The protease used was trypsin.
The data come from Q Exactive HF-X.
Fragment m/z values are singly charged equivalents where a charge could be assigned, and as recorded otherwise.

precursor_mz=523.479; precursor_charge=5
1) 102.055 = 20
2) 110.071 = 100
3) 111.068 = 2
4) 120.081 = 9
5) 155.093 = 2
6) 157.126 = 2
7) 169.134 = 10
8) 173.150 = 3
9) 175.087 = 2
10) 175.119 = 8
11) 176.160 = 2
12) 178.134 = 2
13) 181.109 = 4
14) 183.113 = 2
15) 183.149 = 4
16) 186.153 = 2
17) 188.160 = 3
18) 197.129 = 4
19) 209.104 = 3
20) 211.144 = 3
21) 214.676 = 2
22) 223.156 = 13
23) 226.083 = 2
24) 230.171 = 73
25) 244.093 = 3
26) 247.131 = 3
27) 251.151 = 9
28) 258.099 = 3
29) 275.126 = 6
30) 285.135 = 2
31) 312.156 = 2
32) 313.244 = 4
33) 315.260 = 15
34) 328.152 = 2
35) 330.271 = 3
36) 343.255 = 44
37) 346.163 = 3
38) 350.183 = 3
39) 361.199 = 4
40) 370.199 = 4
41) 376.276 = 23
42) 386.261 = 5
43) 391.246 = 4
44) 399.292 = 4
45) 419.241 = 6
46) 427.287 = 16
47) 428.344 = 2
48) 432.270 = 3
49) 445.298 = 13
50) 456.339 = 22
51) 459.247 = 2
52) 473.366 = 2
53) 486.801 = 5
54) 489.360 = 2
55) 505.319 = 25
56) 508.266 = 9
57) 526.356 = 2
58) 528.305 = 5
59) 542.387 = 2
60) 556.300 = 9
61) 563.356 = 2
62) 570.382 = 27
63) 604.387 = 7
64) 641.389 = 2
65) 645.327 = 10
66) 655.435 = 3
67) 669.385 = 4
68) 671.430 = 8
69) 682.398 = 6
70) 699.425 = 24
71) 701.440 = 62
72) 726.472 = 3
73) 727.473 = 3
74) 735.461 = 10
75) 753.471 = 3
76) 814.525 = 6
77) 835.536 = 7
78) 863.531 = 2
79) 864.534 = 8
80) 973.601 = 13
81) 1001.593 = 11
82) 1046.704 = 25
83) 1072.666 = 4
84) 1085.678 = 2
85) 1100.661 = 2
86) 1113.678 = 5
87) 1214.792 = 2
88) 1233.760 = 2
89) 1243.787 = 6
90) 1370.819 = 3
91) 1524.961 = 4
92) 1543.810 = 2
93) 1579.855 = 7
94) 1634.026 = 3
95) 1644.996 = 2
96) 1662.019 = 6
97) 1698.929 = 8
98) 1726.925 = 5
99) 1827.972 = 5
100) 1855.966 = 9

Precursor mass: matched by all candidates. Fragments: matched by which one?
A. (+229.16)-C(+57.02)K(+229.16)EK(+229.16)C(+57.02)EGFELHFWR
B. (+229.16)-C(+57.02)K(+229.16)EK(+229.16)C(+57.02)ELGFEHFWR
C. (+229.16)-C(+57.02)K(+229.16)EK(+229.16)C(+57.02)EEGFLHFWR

A fits best. b and y ions matched: 8 for A, 5 for B and 6 for C.

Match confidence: 0.99
Peak labels: imm E = 102.055, imm H = 110.071, imm F = 120.081, y1 = 175.119, whole tag = 230.171, y2 = 361.199, y3 = 508.266, y4 = 645.327, b4 = 1233.760, b7 = 1579.855, a8 = 1698.929, b8 = 1726.925, a9 = 1827.972, b9 = 1855.966